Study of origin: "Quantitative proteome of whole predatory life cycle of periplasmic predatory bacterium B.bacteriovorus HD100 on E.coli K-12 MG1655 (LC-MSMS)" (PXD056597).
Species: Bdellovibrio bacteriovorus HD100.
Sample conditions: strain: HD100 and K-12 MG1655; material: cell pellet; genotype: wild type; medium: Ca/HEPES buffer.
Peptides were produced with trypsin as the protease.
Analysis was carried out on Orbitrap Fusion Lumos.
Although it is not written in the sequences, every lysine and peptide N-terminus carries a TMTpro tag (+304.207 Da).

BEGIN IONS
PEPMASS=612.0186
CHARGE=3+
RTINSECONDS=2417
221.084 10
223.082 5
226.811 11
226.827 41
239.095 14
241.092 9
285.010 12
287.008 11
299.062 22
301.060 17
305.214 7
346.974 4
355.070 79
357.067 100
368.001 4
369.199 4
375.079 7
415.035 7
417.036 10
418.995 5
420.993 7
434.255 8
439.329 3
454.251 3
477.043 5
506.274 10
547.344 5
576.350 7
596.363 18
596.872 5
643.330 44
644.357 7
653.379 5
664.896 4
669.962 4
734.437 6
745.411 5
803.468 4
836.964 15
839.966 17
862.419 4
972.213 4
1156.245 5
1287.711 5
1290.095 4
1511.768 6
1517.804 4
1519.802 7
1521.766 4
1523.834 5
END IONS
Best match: EIPKDHPAYR (fairly high, 90%)
Chemical formula: C71[13C]14H134N18[15N]4O22 | Calculated mass: 1833.0394 Da | Precursor error: -3.0 ppm | Explained intensity: 18% | Bonds covered: 4 of 9 | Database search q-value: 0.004 | Protein: Uncharacterized protein (Bd3599, Q6MHF0) | Location: 234-243 | Protein's organism: Bdellovibrio bacteriovorus
Ions assigned:
cleaved tag: 305.214
b1: 434.255
y4: 506.274
b2: 547.344
b5²⁺: 596.363
y5: 643.330
y8²⁺: 644.357
b6²⁺: 664.896
y8: 1287.711